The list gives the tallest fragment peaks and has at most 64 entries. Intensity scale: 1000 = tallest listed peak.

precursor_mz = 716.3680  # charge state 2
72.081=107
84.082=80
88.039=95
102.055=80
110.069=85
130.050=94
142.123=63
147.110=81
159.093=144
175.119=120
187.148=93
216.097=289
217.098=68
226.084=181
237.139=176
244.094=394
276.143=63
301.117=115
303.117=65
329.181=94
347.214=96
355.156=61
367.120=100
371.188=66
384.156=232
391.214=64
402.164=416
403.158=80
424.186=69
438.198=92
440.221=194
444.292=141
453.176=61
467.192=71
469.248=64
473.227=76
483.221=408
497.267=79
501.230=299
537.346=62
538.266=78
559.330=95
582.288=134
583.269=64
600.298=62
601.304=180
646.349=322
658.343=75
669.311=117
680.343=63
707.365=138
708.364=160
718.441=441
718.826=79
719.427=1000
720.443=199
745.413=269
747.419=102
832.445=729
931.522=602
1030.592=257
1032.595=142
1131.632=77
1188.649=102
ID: NEGTVVSVSDGIVR
P(correct): 0.99
Calculated monoisotopic mass: 1430.7365 Da
Matched intensity: 55%
Protein: ATP synthase subunit alpha (atpA, Q88BX2)
Protein positions: 28-41
Taxon: Pseudomonas putida
Precursor neutral mass: 1430.721 Da
Order not fixed by the main ion series: N1-E2, G11-V13
Explained peaks: 175.119 y(1), 444.292 y(4), 559.330 y(5), 646.349 y(6), 745.413 y(7), 832.445 y(8), 931.522 y(9), 1030.592 y(10), 1131.632 y(11), 1188.649 y(12), 244.094 b(2), 301.117 b(3), 402.164 b(4), 501.230 b(5), 600.298 b(6), 226.084 b(2)-H2O, 384.156 b(4)-H2O, 483.221 b(5)-H2O, 582.288 b(6)-H2O, 583.269 b(6)-NH3, 669.311 b(7)-H2O, 216.097 a(2), 707.365 p-H2O^2+, 72.081 imm V, 88.039 imm D, 102.055 imm E, 217.098 a(2) iso1

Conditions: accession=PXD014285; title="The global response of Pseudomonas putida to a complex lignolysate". Sample: Pseudomonas putida KT2440. Sample details: strain: KT2440; material: cell pellet; time: 10 hours. enzyme=trypsin. The measurements were made on 6550 iFunnel Q-TOF LC/MS.